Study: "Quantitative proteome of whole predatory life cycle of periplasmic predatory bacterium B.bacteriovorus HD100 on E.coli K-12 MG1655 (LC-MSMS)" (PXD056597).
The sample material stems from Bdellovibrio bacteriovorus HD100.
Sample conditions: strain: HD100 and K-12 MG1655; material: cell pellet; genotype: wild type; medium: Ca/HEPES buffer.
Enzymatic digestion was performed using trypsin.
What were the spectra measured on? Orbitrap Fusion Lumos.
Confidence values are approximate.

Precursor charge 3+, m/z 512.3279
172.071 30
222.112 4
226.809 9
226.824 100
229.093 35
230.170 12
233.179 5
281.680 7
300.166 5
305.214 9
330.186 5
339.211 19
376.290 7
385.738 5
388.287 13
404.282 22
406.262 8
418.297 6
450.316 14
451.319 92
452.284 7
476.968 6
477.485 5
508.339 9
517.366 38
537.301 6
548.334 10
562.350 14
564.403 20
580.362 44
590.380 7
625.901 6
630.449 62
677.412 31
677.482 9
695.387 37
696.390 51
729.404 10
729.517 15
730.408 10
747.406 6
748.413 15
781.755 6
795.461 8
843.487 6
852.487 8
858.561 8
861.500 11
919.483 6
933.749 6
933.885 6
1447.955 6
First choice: (+304.21)-VLLVEPEK(+304.21), moderate or (+304.21)-VIIVEPEK(+304.21), very low
Mass alone cannot separate the I and L versions.
Observed mass: 1533.962 Da
Fragment annotation, taking the likeliest candidate: 451.319 is y1, 580.362 is y2, 677.412 is y3, 339.211 is y3++, 404.282 is b1, 517.366 is b2, 630.449 is b3, 729.517 is b4, 858.561 is b5, 562.350 is y2-H2O, 281.680 is y2-H2O++, 376.290 is a1, 305.214 is cleaved tag